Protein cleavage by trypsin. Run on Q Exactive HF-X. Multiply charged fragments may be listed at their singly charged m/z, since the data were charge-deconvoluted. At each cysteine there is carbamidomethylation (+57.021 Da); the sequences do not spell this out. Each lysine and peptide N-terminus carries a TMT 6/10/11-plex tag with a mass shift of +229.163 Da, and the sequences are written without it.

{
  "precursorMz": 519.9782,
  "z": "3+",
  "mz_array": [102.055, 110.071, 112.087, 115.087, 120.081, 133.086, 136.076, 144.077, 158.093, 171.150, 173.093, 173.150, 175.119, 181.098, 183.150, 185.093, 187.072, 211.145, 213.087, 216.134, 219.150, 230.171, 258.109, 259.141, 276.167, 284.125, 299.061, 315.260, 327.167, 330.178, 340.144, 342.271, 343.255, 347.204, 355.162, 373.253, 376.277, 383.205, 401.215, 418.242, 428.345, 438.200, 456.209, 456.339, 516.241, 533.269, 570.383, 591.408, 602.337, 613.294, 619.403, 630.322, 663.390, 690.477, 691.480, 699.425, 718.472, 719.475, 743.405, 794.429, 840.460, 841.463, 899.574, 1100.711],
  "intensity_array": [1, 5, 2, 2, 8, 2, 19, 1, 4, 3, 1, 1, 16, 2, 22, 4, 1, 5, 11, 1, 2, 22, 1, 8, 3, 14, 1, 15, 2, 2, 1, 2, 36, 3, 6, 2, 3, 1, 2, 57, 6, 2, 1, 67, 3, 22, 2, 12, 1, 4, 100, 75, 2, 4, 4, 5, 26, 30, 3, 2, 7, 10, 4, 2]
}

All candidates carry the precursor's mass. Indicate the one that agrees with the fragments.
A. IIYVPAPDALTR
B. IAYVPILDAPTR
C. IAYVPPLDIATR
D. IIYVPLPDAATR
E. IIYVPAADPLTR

Candidate D. Totals of matched b and y ions: 8 for A, 3 for B, 4 for C, 12 for D and 8 for E.

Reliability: secure
Peak identities: y1 = 175.119, y2 = 276.167, y3 = 347.204, y4 = 418.242, y5 = 533.269, y6 = 630.322, y7 = 743.405, y8 = 840.460, b1 = 343.255, b2 = 456.339, b3 = 619.403, b4 = 718.472, y1-NH3 = 158.093, y2-NH3 = 259.141, y3-NH3 = 330.178, y4-NH3 = 401.215, y5-NH3 = 516.241, y6-NH3 = 613.294, a1 = 315.260, a2 = 428.345, a3 = 591.408, a4 = 690.477, int. AT = 173.093, int. PL-CO = 183.150, int. PD-CO = 185.093, int. DA = 187.072, int. PL = 211.145, int. PD = 213.087, int. DAA = 258.109, int. PDA = 284.125, int. PDAA = 355.162, int. PDAAT = 456.209, immonium R-NH3 = 112.087, immonium Y = 136.076, tag ion = 230.171